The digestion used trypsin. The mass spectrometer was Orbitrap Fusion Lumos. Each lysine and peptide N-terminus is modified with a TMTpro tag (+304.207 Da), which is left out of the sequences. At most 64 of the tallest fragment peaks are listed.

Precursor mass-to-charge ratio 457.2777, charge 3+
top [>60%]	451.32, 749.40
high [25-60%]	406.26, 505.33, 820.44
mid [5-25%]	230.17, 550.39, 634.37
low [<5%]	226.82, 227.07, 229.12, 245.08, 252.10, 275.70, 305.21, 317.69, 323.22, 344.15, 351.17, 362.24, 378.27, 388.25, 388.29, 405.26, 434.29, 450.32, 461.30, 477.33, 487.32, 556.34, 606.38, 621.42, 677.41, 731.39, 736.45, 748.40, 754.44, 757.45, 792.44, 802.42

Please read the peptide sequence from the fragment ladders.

For precursor m/z 457.2777 and charge 3+: neutral mass 1368.811 Da.

y ions, from the C-terminus, starting at water plus a proton (19.018):
y1 451.32: +432.30 = K(+304.21)
y2 550.39: +99.07 = V
y3 621.42: +71.03 = A
y4 736.45: +115.03 = D
Mass difference, last y ion to MH+: 633.37 = a gap that this step does not resolve

Reading from the N-terminal end, the b series starts at a proton (1.007):
b1 406.26: +405.25 = T with the terminal +304.21
b2 505.33: +99.07 = V
b3 634.37: +129.04 = E
b4 749.40: +115.03 = D
b5 820.44: +71.04 = A
From the last b ion to the whole peptide (MH+, less water): 531.37 = a gap consistent with K(+304.21) + V

Result: TVEDAVK, 1368.811 Da (calculated).

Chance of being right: 99%
Fragment matches:
mz,ion
227.07,int. ED-18
229.12,int. VE
245.08,int. ED
275.70,y2^2
305.21,intact tag
344.15,int. VED
378.27,a1
406.26,b1
434.29,y1-17
451.32,y1
477.33,a2
487.32,b2-18
505.33,b2
550.39,y2
606.38,a3
621.42,y3
634.37,b3
731.39,b4-18
736.45,y4
749.40,b4
792.44,a5
802.42,b5-18
820.44,b5